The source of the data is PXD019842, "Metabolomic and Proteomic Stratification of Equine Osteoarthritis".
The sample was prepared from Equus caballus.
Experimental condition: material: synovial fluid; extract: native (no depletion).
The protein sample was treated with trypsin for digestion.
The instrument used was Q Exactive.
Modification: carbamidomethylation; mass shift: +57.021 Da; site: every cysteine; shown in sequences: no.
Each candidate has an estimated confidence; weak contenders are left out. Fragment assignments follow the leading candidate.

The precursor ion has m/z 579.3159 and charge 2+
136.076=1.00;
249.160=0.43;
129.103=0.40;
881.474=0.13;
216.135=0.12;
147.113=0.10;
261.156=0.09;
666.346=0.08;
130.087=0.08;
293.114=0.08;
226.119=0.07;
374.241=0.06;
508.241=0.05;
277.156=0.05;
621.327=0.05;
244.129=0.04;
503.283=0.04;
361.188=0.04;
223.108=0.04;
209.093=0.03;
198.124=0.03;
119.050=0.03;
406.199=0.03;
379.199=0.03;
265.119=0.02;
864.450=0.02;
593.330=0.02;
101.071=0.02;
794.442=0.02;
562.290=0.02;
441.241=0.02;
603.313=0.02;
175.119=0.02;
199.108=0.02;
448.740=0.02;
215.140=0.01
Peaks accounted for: y1-H2O = 129.103, y1-NH3 = 130.087, imm. Y = 136.076, y1 = 147.113, internal SK-H2O = 198.124, internal SK = 216.135, y2-NH3 = 244.129, a2 = 249.160, y2 = 261.156, internal YE-CO = 265.119, b2 = 277.156, internal YE = 293.114, internal SKY-H2O = 361.188, y3 = 374.241, internal SKY = 379.199, internal YEL = 406.199, y7++ = 441.241, y4 = 503.283, internal SKYE = 508.241, y5 = 666.346, y6 = 794.442, y7-NH3 = 864.450, y7 = 881.474
Peptide call: YISKYELNK (almost certain, 99%)
Chemical formula: C54H84N12O16; Monoisotopic mass: 1156.6128 Da; Backbone bonds with an ion: 7 of 8; From protein: Complement C3 (C3, A0A9L0RG95); Residues: 1501-1509